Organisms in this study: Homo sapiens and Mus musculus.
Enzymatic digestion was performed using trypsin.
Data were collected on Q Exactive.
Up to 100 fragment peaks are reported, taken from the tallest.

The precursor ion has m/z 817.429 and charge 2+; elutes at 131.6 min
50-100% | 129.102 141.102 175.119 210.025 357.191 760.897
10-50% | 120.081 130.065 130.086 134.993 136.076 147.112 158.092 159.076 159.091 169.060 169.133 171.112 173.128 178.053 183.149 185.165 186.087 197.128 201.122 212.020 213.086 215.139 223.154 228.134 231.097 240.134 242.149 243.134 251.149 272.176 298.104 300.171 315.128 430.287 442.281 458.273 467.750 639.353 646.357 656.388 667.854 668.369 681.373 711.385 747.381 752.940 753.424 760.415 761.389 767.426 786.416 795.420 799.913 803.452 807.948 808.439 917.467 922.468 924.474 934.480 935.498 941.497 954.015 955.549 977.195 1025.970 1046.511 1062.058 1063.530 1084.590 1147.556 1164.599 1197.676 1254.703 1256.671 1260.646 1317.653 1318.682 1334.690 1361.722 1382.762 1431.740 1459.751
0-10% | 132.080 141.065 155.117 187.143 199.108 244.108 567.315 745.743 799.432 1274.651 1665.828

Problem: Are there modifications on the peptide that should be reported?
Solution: No, none.

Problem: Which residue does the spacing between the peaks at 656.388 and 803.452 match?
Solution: The difference is 147.064, which corresponds to phenylalanine (F), residue mass 147.068.

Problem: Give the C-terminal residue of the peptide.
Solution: R = arginine.

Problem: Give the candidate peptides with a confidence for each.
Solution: LWGLTEMFPERVR - secure

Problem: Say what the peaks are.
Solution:
y1 175.119
y12^2 760.897
b3 357.191
p-H2O^2 808.439
imm F 120.081
y5-NH3 639.353
a2 272.176
y11^2 667.854
y9-NH3 1147.556
y9 1164.599
y11-NH3 1317.653
b2 300.171
imm W 159.091
y6 803.452
y11 1334.690
y7^2 467.750
y1-NH3 158.092
y5 656.388
y7 934.480
y6-NH3 786.416
y7-NH3 917.467
y3 430.287
a12 1431.740
y8-NH3 1046.511
y8 1063.530
b12 1459.751
y10-NH3 1260.646

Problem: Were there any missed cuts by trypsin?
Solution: 1, located after R11.

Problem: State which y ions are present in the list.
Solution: y1, y3, y5, y6, y7, y8, y9, y11 and y12.

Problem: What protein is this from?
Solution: Mitochondrial import receptor subunit TOM22 homolog (TOMM22, Q9NS69, Homo sapiens), residues 48 to 60 (other genes whose proteins hold it: 1).